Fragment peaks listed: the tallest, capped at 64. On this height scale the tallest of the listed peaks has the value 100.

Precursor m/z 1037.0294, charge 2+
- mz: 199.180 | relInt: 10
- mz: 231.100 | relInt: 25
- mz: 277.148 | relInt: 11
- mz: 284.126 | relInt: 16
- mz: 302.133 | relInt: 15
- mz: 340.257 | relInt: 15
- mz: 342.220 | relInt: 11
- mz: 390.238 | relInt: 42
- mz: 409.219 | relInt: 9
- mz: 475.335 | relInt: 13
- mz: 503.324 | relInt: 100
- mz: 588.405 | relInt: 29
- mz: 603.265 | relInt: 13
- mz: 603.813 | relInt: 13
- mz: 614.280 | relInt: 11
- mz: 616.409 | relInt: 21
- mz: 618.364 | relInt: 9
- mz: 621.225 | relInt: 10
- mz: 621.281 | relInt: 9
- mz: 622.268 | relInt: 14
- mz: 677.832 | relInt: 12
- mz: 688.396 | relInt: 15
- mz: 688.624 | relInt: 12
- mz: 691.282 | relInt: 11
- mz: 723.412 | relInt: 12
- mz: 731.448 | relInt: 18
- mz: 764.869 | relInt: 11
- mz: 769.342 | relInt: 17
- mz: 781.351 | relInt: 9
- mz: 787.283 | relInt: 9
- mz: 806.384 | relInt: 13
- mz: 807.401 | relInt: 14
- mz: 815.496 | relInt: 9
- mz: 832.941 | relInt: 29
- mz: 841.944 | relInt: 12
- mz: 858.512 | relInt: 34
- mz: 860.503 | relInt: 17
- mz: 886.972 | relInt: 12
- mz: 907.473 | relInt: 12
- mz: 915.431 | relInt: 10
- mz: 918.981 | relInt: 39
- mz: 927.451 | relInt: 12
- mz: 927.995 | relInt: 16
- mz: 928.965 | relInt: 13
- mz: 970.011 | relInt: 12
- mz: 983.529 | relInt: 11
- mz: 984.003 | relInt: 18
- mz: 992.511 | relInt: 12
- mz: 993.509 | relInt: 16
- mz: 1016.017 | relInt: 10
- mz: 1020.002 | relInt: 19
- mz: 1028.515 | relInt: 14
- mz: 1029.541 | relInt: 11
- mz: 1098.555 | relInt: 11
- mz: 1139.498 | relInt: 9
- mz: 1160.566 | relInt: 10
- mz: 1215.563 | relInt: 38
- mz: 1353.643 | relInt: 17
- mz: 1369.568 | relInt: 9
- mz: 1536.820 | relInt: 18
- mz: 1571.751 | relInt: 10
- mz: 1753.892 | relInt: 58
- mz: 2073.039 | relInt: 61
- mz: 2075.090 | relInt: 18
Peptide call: ILYLINQGEHLGTTEATEA, very high
Theoretical neutral mass: 2072.0426 Da
Error: +0.8 ppm
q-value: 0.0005
Source protein: Coatomer subunit gamma-1 (Copg1, Q9QZE5)
Protein's organism: Mus musculus
Precursor neutral mass: 2072.044 Da
Peak annotations:
- mz: 199.180 | relInt: 10 | annotation: a(2)
- mz: 231.100 | relInt: 25 | annotation: int(TE)
- mz: 277.148 | relInt: 11 | annotation: ?
- mz: 284.126 | relInt: 16 | annotation: ?
- mz: 302.133 | relInt: 15 | annotation: y(3)-H2O
- mz: 340.257 | relInt: 15 | annotation: ?
- mz: 342.220 | relInt: 11 | annotation: ?
- mz: 390.238 | relInt: 42 | annotation: b(3)
- mz: 409.219 | relInt: 9 | annotation: int(HLGT)
- mz: 475.335 | relInt: 13 | annotation: ?
- mz: 503.324 | relInt: 100 | annotation: b(4)
- mz: 588.405 | relInt: 29 | annotation: ?
- mz: 603.265 | relInt: 13 | annotation: y(6)-H2O
- mz: 603.813 | relInt: 13 | annotation: ?
- mz: 614.280 | relInt: 11 | annotation: ?
- mz: 616.409 | relInt: 21 | annotation: b(5)
- mz: 618.364 | relInt: 9 | annotation: ?
- mz: 621.225 | relInt: 10 | annotation: ?
- mz: 621.281 | relInt: 9 | annotation: y(6)
- mz: 622.268 | relInt: 14 | annotation: ?
- mz: 677.832 | relInt: 12 | annotation: ?
- mz: 688.396 | relInt: 15 | annotation: ?
- mz: 688.624 | relInt: 12 | annotation: ?
- mz: 691.282 | relInt: 11 | annotation: ?
- mz: 723.412 | relInt: 12 | annotation: ?
- mz: 731.448 | relInt: 18 | annotation: ?
- mz: 764.869 | relInt: 11 | annotation: ?
- mz: 769.342 | relInt: 17 | annotation: ?
- mz: 781.351 | relInt: 9 | annotation: ?
- mz: 787.283 | relInt: 9 | annotation: ?
- mz: 806.384 | relInt: 13 | annotation: ?
- mz: 807.401 | relInt: 14 | annotation: ?
- mz: 815.496 | relInt: 9 | annotation: ?
- mz: 832.941 | relInt: 29 | annotation: b(15)-H2O++
- mz: 841.944 | relInt: 12 | annotation: b(15)++
- mz: 858.512 | relInt: 34 | annotation: b(7)
- mz: 860.503 | relInt: 17 | annotation: ?
- mz: 886.972 | relInt: 12 | annotation: ?
- mz: 907.473 | relInt: 12 | annotation: ?
- mz: 915.431 | relInt: 10 | annotation: y(17)-NH3++
- mz: 918.981 | relInt: 39 | annotation: b(17)-H2O++
- mz: 927.451 | relInt: 12 | annotation: ?
- mz: 927.995 | relInt: 16 | annotation: b(17)++
- mz: 928.965 | relInt: 13 | annotation: ?
- mz: 970.011 | relInt: 12 | annotation: ?
- mz: 983.529 | relInt: 11 | annotation: ?
- mz: 984.003 | relInt: 18 | annotation: b(18)-NH3++
- mz: 992.511 | relInt: 12 | annotation: b(18)++
- mz: 993.509 | relInt: 16 | annotation: ?
- mz: 1016.017 | relInt: 10 | annotation: ?
- mz: 1020.002 | relInt: 19 | annotation: ?
- mz: 1028.515 | relInt: 14 | annotation: parent-NH3++
- mz: 1029.541 | relInt: 11 | annotation: ?
- mz: 1098.555 | relInt: 11 | annotation: ?
- mz: 1139.498 | relInt: 9 | annotation: ?
- mz: 1160.566 | relInt: 10 | annotation: ?
- mz: 1215.563 | relInt: 38 | annotation: y(12)
- mz: 1353.643 | relInt: 17 | annotation: ?
- mz: 1369.568 | relInt: 9 | annotation: ?
- mz: 1536.820 | relInt: 18 | annotation: b(14)-NH3
- mz: 1571.751 | relInt: 10 | annotation: ?
- mz: 1753.892 | relInt: 58 | annotation: b(16)
- mz: 2073.039 | relInt: 61 | annotation: ?
- mz: 2075.090 | relInt: 18 | annotation: ?

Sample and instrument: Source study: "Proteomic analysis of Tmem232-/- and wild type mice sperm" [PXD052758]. The specimen is from Mus musculus. Conditions of this sample: material: sperm from caudal epididymis; time: 8 weeks old; multiplexed genotypes: Tmem232 knockout and wild type. Proteolysis: trypsin. Spectra were acquired on timsTOF Pro. Peaks come from MaxQuant's processed lists, in which most multiply charged fragments are given as 1+.